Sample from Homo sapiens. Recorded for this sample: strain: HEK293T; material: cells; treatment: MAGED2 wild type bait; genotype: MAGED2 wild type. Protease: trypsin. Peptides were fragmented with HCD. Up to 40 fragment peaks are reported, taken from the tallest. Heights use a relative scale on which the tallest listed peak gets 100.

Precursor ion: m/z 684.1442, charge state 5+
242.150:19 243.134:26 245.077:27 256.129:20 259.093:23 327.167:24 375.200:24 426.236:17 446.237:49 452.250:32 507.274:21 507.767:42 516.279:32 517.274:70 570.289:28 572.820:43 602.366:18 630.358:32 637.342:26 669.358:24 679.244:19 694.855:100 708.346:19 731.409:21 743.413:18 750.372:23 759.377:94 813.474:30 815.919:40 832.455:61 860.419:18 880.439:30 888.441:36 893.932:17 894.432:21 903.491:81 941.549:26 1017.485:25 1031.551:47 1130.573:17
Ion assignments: 602.37 y5 | 731.41 y6 +E | 832.46 y7 +T | 903.49 y8 +A | 452.25 y8++ | 1031.55 y9 +Q | 516.28 y9++ | 572.82 y10++ +L | 637.34 y11++ +E | 694.86 y12++ +D | 759.38 y13++ +E | 815.92 y14++ +L | 880.44 y15++ +E | 570.29 b5 | 669.36 b6 +V | 708.35 b12++ | 893.93 b15++ +LEE | 507.27 y9-H2O++ | 507.77 y9-NH3++ | 750.37 y13-H2O++ | 242.15 internal QL | 243.13 internal LE | 245.08 internal ED | 259.09 internal EE | 894.43 b15++ iso1
Leading candidate: ALEQQVEEMKTQLEELEDELQATEDAKLR
Confidence: very high
Molecular formula: C143H238N38O56S
Calculated monoisotopic mass: 3415.6665 Da
Protein match: Myosin-9 (MYH9, P35579)
Location: 1529-1557
Protein's organism: Homo sapiens
Stretches of unproven order: A1-Q5, E7-Q12, L13-E14, D25-R29